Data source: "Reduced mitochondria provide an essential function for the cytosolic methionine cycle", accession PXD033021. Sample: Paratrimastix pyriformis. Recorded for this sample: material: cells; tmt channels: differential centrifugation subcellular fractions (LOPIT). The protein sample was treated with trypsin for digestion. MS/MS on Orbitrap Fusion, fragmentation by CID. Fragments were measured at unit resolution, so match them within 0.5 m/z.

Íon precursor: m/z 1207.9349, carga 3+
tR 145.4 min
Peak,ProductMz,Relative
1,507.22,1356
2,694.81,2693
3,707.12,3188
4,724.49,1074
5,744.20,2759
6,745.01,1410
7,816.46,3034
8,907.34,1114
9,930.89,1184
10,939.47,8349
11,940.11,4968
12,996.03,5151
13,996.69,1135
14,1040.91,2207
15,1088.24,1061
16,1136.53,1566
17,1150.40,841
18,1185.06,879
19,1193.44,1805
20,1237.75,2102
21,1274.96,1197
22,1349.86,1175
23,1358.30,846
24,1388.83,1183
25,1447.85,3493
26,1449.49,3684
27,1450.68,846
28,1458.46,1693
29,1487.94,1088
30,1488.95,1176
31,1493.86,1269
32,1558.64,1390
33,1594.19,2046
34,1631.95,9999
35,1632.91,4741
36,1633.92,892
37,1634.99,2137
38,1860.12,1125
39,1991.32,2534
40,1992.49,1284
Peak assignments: 507.22 y(4) | 694.81 b(10)++ | 707.12 y(6) | 724.49 y(13)++ | 816.46 y(15)++ | 907.34 y(8) | 930.89 y(17)++ | 939.47 b(14)++ | 996.03 b(15)++ | 1040.91 b(7) | 1088.24 b(17)++ | 1136.53 y(10) or b(18)++ | 1193.44 b(19)++ | 1237.75 y(11) | 1274.96 b(9) | 1358.30 b(22)++ | 1388.83 b(10) | 1447.85 y(13) | 1449.49 b(24)-H2O++ | 1458.46 b(24)++ | 1487.94 b(11) | 1488.95 b(11) isotope | 1493.86 b(25)++ | 1558.64 b(26)++ | 1594.19 b(27)++ | 1631.95 y(15) | 1632.91 y(15) isotope | 1634.99 b(12) | 1860.12 y(17) | 1991.32 b(15) | 1992.49 b(15) isotope
Interpretation: (+229.16)-VHLMNTDYANVFQDLPSPLTTQSIAEAC(+57.02)TR, probability 0.99
Modified residues: a TMT 6/10/11-plex tag on the N-terminus and carbamidomethylation on C28 | Chemical formula: C154[13C]4H250N41[15N]O51S2 | Precursor mass error: +0.6 ppm | Backbone bonds with an ion: 15 of 29 | Source protein: V-type proton ATPase subunit (PAPYR_3653, A0ABQ8UM46) | Organism: Paratrimastix pyriformis | Neutral mass: 3620.783 Da | Order not fixed by the main ion series: V1-D7, Y8-A9, P16-S17, P18-L19, T20-Q22, S23-I24, C28-R30